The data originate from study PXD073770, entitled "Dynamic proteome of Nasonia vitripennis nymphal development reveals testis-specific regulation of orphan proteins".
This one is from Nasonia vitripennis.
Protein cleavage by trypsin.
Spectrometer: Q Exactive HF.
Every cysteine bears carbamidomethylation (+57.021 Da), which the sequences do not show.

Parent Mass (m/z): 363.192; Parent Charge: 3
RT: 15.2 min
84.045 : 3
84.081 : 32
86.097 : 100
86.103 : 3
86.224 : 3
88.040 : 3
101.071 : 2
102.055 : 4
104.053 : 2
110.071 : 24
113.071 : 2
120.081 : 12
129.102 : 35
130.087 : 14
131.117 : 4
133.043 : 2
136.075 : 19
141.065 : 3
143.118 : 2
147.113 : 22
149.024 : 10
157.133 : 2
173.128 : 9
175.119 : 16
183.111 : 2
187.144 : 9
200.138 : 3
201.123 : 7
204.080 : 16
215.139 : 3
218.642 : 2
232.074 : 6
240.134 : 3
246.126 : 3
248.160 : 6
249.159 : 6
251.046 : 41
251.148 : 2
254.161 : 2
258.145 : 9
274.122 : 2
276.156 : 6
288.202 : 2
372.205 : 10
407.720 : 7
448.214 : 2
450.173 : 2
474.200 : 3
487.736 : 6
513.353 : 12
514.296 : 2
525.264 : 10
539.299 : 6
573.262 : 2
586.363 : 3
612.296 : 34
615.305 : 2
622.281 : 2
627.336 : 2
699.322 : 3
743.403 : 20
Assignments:
147.113 → y1
276.156 → y2
743.403 → y6
372.205 → y6²⁺
407.720 → y7²⁺
487.736 → y8²⁺
274.122 → b2
129.102 → y1-H2O
130.087 → y1-NH3
258.145 → y2-H2O
246.126 → a2
84.045 → imm. E-H2O
84.081 → imm. K-NH3
86.097 → imm. L/I
88.040 → imm. D
102.055 → imm. E
133.043 → imm. C(cam)
Proposed sequence: ICAPVRDEK (90%)
Monoisotopic mass: 1086.5492 Da | Explained intensity: 47% | Protein: T-complex protein 11-like protein 1 (A0A7M7LQU4) | Position in protein: 191-199 | Measured neutral mass: 1086.554 Da